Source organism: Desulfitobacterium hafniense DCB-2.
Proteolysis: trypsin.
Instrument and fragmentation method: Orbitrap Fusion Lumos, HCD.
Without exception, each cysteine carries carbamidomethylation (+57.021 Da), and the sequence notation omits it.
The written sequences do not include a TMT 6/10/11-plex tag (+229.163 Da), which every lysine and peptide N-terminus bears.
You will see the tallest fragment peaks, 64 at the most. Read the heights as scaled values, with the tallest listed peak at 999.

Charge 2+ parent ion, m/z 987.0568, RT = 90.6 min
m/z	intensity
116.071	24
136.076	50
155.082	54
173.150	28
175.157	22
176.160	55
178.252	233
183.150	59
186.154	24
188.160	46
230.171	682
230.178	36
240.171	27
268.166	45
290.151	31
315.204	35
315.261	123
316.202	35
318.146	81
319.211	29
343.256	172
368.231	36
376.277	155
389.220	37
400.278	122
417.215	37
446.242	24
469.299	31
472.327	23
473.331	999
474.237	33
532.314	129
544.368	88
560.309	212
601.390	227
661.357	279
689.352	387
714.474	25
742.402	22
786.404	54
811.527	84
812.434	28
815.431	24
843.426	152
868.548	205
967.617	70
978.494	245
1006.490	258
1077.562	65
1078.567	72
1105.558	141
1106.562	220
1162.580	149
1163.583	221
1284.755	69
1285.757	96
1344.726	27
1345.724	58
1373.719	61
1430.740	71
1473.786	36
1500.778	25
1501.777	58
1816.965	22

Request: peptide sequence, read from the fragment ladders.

The precursor at m/z 987.0568 with charge 2+ has a neutral mass of 1972.099 Da.

y series from the C-terminal end, starting value H2O + H+ (19.018):
y1 376.277: +357.259 = K(+229.16)
y2 473.331: +97.054 = P
y3 544.368: +71.037 = A
y4 601.390: +57.022 = G
y5 714.474: +113.084 = L/I
y6 811.527: +97.053 = P
y7 868.548: +57.021 = G
y8 967.617: +99.069 = V
y 1284.755: +317.138 = possibly M + W (order not shown)
What remains between the final y ion and the whole peptide (MH+)? 688.35 = a gap of unknown composition

In the b series, reading runs from the N-terminus and begins at a proton (1.007):
b1 343.256: +342.249 = L/I with the terminal +229.16
b2 400.278: +57.022 = G
b3 560.309: +160.031 = C(+57.02)
b4 689.352: +129.043 = E
b5 786.404: +97.052 = P
b6 843.426: +57.022 = G
b7 1006.490: +163.064 = Y
b8 1105.558: +99.068 = V
b9 1162.580: +57.022 = G
b 1500.778: +338.198 = a gap of unknown composition
MH+ less water exceeds the last b ion by 454.32, corresponding to possibly K(+229.16) + P (order not shown)

The match is LGCEPGYVGPIGAPK (calculated mass 1972.086 Da). The ladders do not distinguish L from I.

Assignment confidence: very high
Matched peaks: y1 at 376.277; y2 at 473.331; y3 at 544.368; y4 at 601.390; y5 at 714.474; y6 at 811.527; y7 at 868.548; y8 at 967.617; y11 at 1284.755; b1 at 343.256; b2 at 400.278; b3 at 560.309; b4 at 689.352; b5 at 786.404; b6 at 843.426; b7 at 1006.490; b8 at 1105.558; b9 at 1162.580; b13 at 1500.778; a1 at 315.261; a3 at 532.314; a4 at 661.357; a6 at 815.431; a7 at 978.494; a8 at 1077.562; internal PG at 155.082; internal GPI at 268.166; internal PGY at 318.146; internal PGYV at 417.215; internal PGYVG at 474.237; imm. Y at 136.076; whole tag at 230.171; a8 isotope at 1078.567; y11 isotope at 1285.757